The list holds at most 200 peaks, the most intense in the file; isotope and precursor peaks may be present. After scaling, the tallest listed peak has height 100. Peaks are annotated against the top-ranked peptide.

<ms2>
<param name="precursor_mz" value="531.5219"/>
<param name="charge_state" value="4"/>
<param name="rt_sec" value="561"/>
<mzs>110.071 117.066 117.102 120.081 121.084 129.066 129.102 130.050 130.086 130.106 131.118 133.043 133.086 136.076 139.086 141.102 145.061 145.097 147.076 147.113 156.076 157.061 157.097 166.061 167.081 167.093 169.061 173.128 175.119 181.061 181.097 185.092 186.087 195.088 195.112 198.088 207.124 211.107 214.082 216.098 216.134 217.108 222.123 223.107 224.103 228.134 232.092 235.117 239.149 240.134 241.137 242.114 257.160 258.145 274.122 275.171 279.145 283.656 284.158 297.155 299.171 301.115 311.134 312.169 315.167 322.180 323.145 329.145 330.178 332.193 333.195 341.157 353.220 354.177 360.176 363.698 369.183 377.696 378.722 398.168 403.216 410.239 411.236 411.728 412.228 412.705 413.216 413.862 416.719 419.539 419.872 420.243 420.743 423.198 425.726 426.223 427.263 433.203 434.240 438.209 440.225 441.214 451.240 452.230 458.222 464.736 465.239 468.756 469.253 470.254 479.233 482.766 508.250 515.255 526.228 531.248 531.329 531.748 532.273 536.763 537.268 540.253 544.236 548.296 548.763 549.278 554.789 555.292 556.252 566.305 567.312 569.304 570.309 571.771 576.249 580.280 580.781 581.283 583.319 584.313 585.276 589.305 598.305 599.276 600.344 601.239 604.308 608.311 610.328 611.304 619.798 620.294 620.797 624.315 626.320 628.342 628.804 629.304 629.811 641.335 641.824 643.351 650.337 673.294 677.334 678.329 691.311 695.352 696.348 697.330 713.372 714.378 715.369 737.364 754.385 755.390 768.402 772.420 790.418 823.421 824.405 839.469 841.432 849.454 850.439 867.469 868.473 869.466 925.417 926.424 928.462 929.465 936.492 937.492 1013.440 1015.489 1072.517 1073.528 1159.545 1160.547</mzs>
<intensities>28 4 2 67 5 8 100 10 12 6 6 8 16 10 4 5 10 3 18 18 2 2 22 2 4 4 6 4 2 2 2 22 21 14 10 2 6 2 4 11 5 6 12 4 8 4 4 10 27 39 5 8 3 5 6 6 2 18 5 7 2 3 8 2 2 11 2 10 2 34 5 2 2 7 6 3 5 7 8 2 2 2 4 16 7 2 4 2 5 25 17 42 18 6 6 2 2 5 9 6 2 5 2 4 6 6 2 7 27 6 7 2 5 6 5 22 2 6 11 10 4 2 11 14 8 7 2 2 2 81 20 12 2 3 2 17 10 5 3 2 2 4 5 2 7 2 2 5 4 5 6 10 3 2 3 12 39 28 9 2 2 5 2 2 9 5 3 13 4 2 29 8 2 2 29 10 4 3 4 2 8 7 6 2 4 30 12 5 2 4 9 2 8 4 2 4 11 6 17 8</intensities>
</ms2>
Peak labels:
y1 +K	147.113
y2 +Q	275.171
y3 +G	332.193
y4 +H	469.253
y5 +P	566.305
y5^2	283.656
y6 +F	713.372
y7 +Q	841.432
y8 +S	928.462
y8^2	464.736
y9 +S	1015.489
y9^2	508.250
y10 +G	1072.517
y10^2	536.763
y11 +S	1159.545
y11^2	580.280
y12^2 +P	628.804
y12^3	419.539
b2 +[Gln->pyro-Glu]-QK	240.134
b3 +G	297.155
b4 +G	354.177
b5 +S	441.214
b6 +K	569.304
b7 +G	626.320
b8 +Q	754.385
b8^2	377.696
b9 +L	867.469
b9^2	434.240
b10^2 +P	482.766
b10^3	322.180
b12^2 +SG	554.789
b13^2 +S	598.305
b14^2 +S	641.824
y1-18	129.102
y1-17	130.086
y2-18	257.160
y2-17	258.145
y3-17	315.167
y4-18	451.240
y4-17	452.230
y5-17	549.278
y7-17	824.405
y7-17^2	412.705
y12-18^2	619.798
y12-17^2	620.294
b2-18	222.123
b2-17	223.107
b3-18	279.145
b5-18	423.198
b7-18	608.311
b8-17	737.364
b8-17^2	369.183
b9-18	849.454
b9-17	850.439
b9-17^2	425.726
b13-18^2	589.305
a5	413.216
a9	839.469
int GS-28	117.066
int GS	145.061
int PS-28	157.097
int PS-18	167.081
int HG-28	167.093
int PS	185.092
int GQ	186.087
int HG	195.088
int SQ-18	198.088
int PH-28	207.124
int SGS-18	214.082
int SQ	216.098
int SK	216.134
int PSG-18	224.103
int SGS	232.092
int PH	235.117
int PSG	242.114
int GQL	299.171
int HGQ	323.145
int PSGS	329.145
int KGGS	330.178
int KGQL	427.263
int PSGSSQ	544.236
Imm-H	110.071
Imm-F	120.081
Imm-F 13C	121.084
y1-18 13C	130.106
b2 13C	241.137
y5^2 13C	284.158
y3 13C	333.195
y12^3 13C	419.872
b9-17^2 13C	426.223
y8^2 13C	465.239
y4 13C	470.254
y10^2 13C	537.268
b12^2 13C	555.292
y5 13C	567.312
b6 13C	570.309
y11^2 13C	580.781
y11^2 13C2	581.283
y12-17^2 13C	620.797
y12^2 13C	629.304
y12^2 13C2	629.811
y6 13C	714.378
b8 13C	755.390
b9 13C	868.473
y8 13C	929.465
y10 13C	1073.528
y11 13C	1160.547
Best match: [Gln->pyro-Glu]-QKGGSKGQLPSGSSQFPHGQK - firm
PTMs: cyclisation to pyroglutamate on the N-terminus; Molecular formula: C91H143N29O30; Precursor mass error: +1.4 ppm; Matched intensity: 69%; Residues the ladder does not order: Q1-K2

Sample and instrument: The biological material was derived from Homo sapiens. Development of a multiplex selected reaction monitoring assay for 15 human tissue kallikreins using synthetic heavy-labeled peptides. Performance was tested on several mass spectrometers and on seminal plasma, sweat and cervico-vaginal fluid. Conditions of this sample: material: seminal plasma. Method used for fragmentation: HCD.